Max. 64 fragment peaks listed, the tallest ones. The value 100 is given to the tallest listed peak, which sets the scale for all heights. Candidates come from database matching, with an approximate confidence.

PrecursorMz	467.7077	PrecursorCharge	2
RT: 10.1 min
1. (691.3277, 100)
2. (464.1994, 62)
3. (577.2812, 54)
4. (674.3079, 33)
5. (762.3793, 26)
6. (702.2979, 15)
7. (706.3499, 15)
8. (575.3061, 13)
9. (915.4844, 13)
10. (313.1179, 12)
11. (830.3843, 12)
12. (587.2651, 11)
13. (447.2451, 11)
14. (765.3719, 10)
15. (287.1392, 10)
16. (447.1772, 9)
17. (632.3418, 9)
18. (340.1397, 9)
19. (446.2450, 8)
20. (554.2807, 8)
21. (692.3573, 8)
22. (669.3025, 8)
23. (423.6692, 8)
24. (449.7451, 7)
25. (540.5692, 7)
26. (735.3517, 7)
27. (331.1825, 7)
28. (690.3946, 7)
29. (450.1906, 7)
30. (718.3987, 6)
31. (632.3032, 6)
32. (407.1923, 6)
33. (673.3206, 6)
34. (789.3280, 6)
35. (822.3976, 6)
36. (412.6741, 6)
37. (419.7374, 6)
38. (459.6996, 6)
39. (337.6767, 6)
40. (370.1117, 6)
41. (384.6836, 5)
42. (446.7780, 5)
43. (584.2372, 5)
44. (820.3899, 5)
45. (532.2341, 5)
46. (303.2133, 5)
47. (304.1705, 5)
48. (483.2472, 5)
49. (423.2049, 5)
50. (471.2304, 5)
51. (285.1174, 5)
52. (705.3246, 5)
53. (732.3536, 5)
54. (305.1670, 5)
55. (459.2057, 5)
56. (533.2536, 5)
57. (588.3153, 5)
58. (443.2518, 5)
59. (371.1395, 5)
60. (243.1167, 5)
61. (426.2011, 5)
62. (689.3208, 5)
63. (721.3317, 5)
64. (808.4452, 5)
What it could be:
1. DGANLC[Carbamidomethyl]ER (confidence 85%)
2. another sequence or form (confidence 15%)
Theoretical neutral mass: 933.3974 Da | Mass error: +3.7 ppm | Bonds covered: 3 of 7
Peak annotations:
ion	m/z
y_2-NH3	287.1392
ANLC[Carbamidomethyl] internal	459.2057
y_3	464.1994
y_4	577.2812
y_5-H2O	673.3206
y_5	691.3277

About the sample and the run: The sample was obtained from Arabidopsis thaliana. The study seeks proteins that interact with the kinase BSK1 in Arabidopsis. Sample details: material: seedlings; time: 10 days; extract: anti-GFP immunoprecipitation. Proteolytic enzyme: trypsin. Spectra were recorded on timsTOF Pro using CID fragmentation.